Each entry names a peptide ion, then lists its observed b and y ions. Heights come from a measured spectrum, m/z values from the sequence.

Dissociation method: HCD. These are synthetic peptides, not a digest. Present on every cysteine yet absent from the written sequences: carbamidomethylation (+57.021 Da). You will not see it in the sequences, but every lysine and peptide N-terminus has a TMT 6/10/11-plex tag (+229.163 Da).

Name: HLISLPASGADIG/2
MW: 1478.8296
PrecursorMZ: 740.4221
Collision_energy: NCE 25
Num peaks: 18
189.123 4 y(2)
445.787 2 b(6)++
480.313 3 b(2)
481.305 7 b(7)++
519.241 1 y(6)
524.821 4 b(8)++
553.332 7 b(9)++
588.851 10 b(10)++
593.397 8 b(3)
646.364 100 b(11)++
680.429 7 b(4)
687.331 12 y(8)
702.906 12 b(12)++
793.513 34 b(5)
961.603 7 b(7)
1048.635 2 b(8)
1176.694 2 b(10)
1291.721 7 b(11)

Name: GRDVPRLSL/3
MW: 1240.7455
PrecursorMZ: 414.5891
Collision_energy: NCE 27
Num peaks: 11
132.102 17 y(1)
219.134 22 y(2)
222.150 15 b(2)++
279.664 100 b(3)++
293.190 10 y(5)++
329.198 16 b(4)++
400.237 8 y(7)++
488.319 4 y(4)
585.372 54 y(5)
684.440 33 y(6)
799.467 6 y(7)

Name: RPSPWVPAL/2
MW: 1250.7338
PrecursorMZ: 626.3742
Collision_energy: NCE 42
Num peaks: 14
132.102 5 y(1)
203.139 20 y(2)
300.192 59 y(3)
334.208 17 b(4)++
386.271 33 b(1)
399.260 3 y(4)
427.248 100 b(5)++
476.782 23 b(6)++
525.308 11 b(7)++
560.827 2 b(8)++
570.356 3 b(3)
667.409 6 b(4)
853.488 39 b(5)
952.557 11 b(6)